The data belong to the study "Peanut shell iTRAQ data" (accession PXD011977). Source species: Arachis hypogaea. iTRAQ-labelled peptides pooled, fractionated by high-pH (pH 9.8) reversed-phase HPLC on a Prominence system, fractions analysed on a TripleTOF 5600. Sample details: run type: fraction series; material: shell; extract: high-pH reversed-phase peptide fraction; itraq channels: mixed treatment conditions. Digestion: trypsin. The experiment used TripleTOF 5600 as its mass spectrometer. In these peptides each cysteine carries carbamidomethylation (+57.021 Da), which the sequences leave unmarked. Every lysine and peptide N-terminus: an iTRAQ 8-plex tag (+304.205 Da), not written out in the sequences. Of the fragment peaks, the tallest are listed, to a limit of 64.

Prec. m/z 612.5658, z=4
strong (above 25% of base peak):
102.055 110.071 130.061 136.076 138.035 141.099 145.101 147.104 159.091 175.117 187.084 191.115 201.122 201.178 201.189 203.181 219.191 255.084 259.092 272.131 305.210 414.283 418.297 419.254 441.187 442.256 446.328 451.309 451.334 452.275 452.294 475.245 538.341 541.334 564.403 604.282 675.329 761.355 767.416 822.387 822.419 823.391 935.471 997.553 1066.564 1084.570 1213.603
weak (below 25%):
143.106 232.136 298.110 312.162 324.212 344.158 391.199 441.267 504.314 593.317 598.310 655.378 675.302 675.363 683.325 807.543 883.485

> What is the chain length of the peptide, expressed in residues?
A total of 19 residues.

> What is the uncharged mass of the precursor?
Evaluating 4 × (m/z − 1.00728) gives 2446.234 Da.

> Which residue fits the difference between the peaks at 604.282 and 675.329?
Between the peaks lies a gap of 71.047, matching alanine (A), for which the residue mass is 71.037.

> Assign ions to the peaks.
imm(E) (102.06) | imm(H) (110.07) | imm(W) (159.09) | y1 (175.12) | y2-NH3 (272.13) | whole tag (305.21) | a1 (414.28) | b6++ (442.26) | y3 (475.25) | b2 (541.33) | b9-H2O++ (598.31) | y4 (604.28) | b4 (655.38) | y5 (675.33) | y6 (822.39) | b6 (883.49) | y7 (935.47) | b7 (997.55) | b8-H2O (1066.56) | b8 (1084.57) | b9 (1213.60)

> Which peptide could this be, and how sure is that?
HVGGLN[+0.9840]NSELADIFAEWNR
Confidence in the match: fairly confident
Competing matches: HVGGLNN[+0.9840]SELADIFAEWNR [doubtful]
The site of the modification is ambiguous.

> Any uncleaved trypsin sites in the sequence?
No missed cleavages.

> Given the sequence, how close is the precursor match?
Calculated m/z: 612.5619; error: +6.4 ppm.

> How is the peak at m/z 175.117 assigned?
The ion y1 accounts for m/z 175.117: the last residue (R), charge 1+.

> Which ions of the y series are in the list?
y1, y3, y4, y5, y6 and y7.